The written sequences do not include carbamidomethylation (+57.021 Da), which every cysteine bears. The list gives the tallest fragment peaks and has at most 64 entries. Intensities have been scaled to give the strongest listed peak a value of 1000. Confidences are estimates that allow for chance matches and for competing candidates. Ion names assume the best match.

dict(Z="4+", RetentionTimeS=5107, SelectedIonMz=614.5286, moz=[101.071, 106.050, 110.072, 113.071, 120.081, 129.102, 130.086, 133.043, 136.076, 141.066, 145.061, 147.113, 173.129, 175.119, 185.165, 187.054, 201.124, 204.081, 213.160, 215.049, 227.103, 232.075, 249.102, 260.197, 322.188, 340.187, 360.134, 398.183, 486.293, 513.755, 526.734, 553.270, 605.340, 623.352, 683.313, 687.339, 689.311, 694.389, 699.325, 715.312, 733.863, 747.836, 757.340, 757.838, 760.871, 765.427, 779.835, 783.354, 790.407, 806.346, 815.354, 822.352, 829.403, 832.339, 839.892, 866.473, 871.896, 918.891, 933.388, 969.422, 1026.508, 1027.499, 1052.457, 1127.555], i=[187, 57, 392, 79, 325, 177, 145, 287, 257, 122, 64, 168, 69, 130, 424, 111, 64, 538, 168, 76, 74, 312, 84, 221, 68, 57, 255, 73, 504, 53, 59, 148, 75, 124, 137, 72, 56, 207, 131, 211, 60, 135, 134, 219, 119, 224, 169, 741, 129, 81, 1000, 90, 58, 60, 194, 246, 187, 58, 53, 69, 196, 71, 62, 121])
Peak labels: y1 147.113, y2 260.197, y4 486.293, y5 623.352, y6 694.389, y7 765.427, y8 866.473, y9 1026.508, y9++ 513.755, y10 1127.555, y18+++ 699.325, b2 232.075, b3 360.134, y1-H2O 129.102, y1-NH3 130.086, y5-H2O 605.340, b8-H2O 933.388, a1 133.043, a2 204.081, int PE 227.103, int PEL 340.187, int PWN 398.183, immonium Q 101.071, immonium H 110.072, immonium F 120.081
Proposed peptides:
  CAQPWNHGETFTCTAAHPELK [firm, 99%]
Mods: only the fixed ones
Chemical formula: C106H155N31O33S2
Calculated mass: 2454.0845 Da
Explained intensity: 46%
Backbone bonds with an ion: 11 of 20
Measured neutral mass: 2454.085 Da

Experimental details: The analysed material came from Homo sapiens. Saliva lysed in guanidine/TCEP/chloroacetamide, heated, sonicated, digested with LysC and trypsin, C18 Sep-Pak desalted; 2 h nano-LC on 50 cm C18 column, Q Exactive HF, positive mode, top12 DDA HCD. Frag. method: HCD.